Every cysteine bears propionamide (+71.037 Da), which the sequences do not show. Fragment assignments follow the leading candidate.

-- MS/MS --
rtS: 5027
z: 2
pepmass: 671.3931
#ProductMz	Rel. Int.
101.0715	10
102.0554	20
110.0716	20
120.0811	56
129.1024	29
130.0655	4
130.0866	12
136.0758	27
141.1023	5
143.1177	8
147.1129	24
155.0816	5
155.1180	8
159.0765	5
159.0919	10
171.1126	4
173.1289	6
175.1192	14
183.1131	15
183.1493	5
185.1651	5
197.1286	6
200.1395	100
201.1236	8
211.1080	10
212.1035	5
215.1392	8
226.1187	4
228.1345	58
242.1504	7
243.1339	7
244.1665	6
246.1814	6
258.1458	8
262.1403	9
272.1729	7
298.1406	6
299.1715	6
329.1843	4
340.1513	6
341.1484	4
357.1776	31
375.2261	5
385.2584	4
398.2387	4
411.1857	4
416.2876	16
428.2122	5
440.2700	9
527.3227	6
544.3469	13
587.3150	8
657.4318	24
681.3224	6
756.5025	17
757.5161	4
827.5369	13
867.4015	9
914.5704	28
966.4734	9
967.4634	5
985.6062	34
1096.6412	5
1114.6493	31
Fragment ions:
ion	m/z
y1 +K	147.1129
y2 +V	246.1814
y4 +GL	416.2876
y5 +Q	544.3469
y6 +I	657.4318
y7 +V	756.5025
y8 +A	827.5369
y9 +S	914.5704
y10 +A	985.6062
y11 +E	1114.6493
b2 +NL	228.1345
b3 +E	357.1776
b4 +A	428.2122
y1-H2O	129.1024
y1-NH3	130.0866
y5-NH3	527.3227
y11-H2O	1096.6412
b2-NH3	211.1080
b3-NH3	340.1513
b4-NH3	411.1857
a2	200.1395
a3	329.1843
AV-CO internal	143.1177
AS internal	159.0765
AV internal	171.1126
LE-CO internal	215.1392
IQ internal	242.1504
LE internal	243.1339
SAV internal	258.1458
IQG internal	299.1715
VIQG internal	398.2387
Q immonium	101.0715
E immonium	102.0554
Top hit: NLEASAVIQGLVK, near certain, 99%
Modifications: none; Chemical formula: C59H104N16O19; Calculated monoisotopic mass: 1340.7664 Da; Matched intensity: 66%; Backbone bonds with an ion: 10 of 12; Organism: Homo sapiens; Order taken from the database: N1-L2, G10-L11

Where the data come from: The sample derives from Homo sapiens. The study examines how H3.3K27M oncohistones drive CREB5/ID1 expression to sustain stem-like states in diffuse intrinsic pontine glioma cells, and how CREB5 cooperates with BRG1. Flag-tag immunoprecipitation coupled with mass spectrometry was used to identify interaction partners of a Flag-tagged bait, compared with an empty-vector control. Conditions of this sample: material: anti-Flag immunoprecipitate from whole-cell lysate; extract: Flag affinity pull-down, SDS-PAGE gel bands. Proteins were subjected to digestion with trypsin. These are HCD spectra acquired on Q Exactive HF.